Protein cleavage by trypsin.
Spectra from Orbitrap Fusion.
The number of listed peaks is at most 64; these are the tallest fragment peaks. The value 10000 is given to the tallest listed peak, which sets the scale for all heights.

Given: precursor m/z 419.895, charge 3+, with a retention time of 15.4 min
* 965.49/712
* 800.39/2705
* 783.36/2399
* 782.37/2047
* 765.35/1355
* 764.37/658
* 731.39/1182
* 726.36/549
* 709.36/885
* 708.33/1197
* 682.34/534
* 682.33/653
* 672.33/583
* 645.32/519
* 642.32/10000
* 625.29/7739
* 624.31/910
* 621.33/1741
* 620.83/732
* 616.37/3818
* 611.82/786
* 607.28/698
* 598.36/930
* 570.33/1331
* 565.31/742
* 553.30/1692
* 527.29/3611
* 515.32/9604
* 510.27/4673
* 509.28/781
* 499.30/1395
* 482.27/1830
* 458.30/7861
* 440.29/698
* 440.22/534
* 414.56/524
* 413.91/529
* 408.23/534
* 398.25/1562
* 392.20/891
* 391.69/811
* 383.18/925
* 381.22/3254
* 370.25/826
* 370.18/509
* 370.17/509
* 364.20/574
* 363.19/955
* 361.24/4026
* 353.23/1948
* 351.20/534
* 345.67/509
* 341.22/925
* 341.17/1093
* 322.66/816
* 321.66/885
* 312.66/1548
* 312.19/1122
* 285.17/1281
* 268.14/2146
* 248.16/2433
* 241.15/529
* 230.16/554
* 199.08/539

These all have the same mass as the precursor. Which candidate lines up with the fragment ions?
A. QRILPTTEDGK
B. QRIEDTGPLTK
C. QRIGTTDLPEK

B, which is QRIEDTGPLTK. Ion types: b and y; matched: 3 for A, 13 for B and 3 for C.

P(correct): 0.99
Fragment ions: 248.16 -> y2+ | 268.14 -> b2-NH3+ | 285.17 -> b2+ | 312.19 -> internal-PLT | 312.66 -> b5-H2O++ | 321.66 -> b5++ | 361.24 -> y3+ | 363.19 -> b6-H2O++ | 370.25 -> a3+ | 381.22 -> b3-NH3+ | 391.69 -> b7-H2O++ | 398.25 -> b3+ | 440.22 -> b8-H2O++ | 440.29 -> y4-H2O+ | 458.30 -> y4+ | 499.30 -> a4+ | 509.28 -> b4-H2O+ | 510.27 -> b4-NH3+ | 515.32 -> y5+ | 527.29 -> b4+ | 565.31 -> y10++ | 598.36 -> y6-H2O+ | 616.37 -> y6+ | 624.31 -> b5-H2O+ | 625.29 -> b5-NH3+ | 642.32 -> b5+ | 731.39 -> y7+ | 782.37 -> b7-H2O+ | 783.36 -> b7-NH3+ | 800.39 -> b7+